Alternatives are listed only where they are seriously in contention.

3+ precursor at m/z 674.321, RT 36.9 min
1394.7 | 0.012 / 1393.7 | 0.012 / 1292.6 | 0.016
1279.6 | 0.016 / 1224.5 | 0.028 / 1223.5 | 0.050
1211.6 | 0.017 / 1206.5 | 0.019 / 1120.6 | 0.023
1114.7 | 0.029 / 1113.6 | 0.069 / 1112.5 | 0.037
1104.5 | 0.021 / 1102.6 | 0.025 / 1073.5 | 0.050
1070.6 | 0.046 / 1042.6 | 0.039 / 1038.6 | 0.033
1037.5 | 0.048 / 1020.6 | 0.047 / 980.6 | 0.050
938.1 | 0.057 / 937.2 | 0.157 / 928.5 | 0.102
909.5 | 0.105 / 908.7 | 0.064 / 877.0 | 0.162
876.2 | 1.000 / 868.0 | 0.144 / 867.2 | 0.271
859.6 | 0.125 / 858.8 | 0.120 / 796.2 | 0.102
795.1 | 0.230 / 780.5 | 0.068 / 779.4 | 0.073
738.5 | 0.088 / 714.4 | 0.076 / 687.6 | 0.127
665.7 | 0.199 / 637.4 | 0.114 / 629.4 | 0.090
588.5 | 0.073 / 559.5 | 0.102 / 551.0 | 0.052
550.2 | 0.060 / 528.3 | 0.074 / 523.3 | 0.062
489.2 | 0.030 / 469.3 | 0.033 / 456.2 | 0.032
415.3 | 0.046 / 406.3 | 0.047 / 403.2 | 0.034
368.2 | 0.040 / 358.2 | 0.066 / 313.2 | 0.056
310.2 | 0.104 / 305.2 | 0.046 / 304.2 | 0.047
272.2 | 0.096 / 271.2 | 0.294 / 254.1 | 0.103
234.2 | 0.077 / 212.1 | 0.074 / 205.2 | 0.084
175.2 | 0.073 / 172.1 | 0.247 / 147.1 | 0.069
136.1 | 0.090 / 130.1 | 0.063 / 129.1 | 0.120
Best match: NGVPPYGLGEQNGTNGYQR
Match confidence: 99%
Also possible: none in contention
Mods: none | Calculated mass: 2019.9399 Da | Intensity explained: 41% | Bonds covered: 11 of 18 | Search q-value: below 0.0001 | From protein: Pleckstrin homology domain-containing family A member 7 (Plekha7, Q3UIL6) | Species: Mus musculus | Order not fixed by the main ion series: N1-G2, P5-Y6, G7-L8, G9-E10, N12-G13, G16-Q18
Explained peaks: y1 = 175.2, y4 = 523.3, y5 = 637.4, y6 = 738.5, y8 = 909.5, y9 = 1037.5, y11 = 1223.5, y13 = 1393.7, y16^2 = 876.2, b2 = 172.1, b3 = 271.2, b4 = 368.2, b11 = 1112.5, y16-H2O^2 = 867.2, b3-NH3 = 254.1, imm. Y = 136.1, y9 iso1 = 1038.6, y11 iso1 = 1224.5, y13 iso1 = 1394.7

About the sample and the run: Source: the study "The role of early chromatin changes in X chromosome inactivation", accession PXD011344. The sample was sourced from Mus musculus. Conditions of this sample: strain: TX1072 female embryonic stem cell line or derived clone; material: embryonic stem cell nuclear extract; extract: anti-FLAG immunoprecipitation, on-bead digest. Proteolysis was carried out with trypsin. Spectra were recorded on Orbitrap Fusion using HCD fragmentation. MS2 resolution: low (0.5 m/z tolerance).